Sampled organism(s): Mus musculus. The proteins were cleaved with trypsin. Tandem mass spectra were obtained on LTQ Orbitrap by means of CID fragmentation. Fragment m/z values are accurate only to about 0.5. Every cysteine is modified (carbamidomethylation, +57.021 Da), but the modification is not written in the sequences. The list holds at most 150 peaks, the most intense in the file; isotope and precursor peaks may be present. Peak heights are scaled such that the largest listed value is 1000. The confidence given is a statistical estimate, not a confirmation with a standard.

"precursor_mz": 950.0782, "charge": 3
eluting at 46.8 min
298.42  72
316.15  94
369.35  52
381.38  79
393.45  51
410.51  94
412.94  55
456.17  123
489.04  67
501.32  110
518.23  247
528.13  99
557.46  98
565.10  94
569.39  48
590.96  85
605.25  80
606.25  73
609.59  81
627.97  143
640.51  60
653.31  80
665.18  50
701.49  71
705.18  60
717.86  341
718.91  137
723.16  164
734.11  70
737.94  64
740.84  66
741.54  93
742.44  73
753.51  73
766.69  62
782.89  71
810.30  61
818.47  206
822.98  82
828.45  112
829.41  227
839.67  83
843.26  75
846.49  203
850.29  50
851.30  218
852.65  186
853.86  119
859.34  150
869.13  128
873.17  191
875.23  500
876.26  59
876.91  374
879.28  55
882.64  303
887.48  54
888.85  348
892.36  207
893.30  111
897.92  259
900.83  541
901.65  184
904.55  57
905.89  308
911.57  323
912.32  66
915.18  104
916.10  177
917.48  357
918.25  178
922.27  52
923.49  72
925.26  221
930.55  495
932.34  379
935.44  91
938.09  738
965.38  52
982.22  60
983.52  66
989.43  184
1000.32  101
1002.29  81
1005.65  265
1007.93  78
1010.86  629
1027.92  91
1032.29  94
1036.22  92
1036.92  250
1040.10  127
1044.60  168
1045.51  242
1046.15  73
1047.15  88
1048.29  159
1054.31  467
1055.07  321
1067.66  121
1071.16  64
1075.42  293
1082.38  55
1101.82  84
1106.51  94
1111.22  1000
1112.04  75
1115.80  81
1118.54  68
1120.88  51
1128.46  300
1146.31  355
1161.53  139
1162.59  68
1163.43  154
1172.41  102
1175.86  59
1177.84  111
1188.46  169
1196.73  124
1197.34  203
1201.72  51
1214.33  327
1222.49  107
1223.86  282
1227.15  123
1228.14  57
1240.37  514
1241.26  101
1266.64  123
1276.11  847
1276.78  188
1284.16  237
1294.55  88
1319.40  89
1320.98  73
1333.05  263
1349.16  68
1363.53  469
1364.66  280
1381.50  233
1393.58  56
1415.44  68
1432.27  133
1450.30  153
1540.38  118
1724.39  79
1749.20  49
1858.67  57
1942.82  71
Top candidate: ALLASTAISTAVDNSGSGDKPSS(ph)VSHS(ph)E - 10% or ALLASTAISTAVDNSGSGDKPSS(ph)VS(ph)HSE - 10% or ALLASTAISTAVDNSGSGDKPS(ph)SVS(ph)HSE - 10% or ALLASTAISTAVDNSGSGDKPS(ph)SVSHS(ph)E - 10%
The fragments leave the site open.
Precursor neutral mass: 2847.213 Da
Peak annotations under the best match: [(1111.22, "y21++"), (1276.11, "y25++"), (1010.86, "y19++"), (1240.37, "y24++"), (875.23, "y16++"), (930.55, "b20++"), (1054.31, "y20++"), (917.48, "precursor-H3PO4+++"), (1146.31, "y22++"), (888.85, "y26+++"), (911.57, "y18-H3PO4++ or b10-H2O+"), (1005.65, "y20-H3PO4++"), (1333.05, "y26++"), (925.26, "y17++"), (851.30, "y25+++"), (892.36, "y7+"), (1197.34, "y23++"), (989.43, "y8+"), (1227.15, "y25-H3PO4++"), (456.17, "b5+"), (828.45, "b9+"), (893.30, "y7+ M+1"), (557.46, "b6+"), (741.54, "b8+"), (1415.44, "y13-H2O+"), (369.35, "b4+")]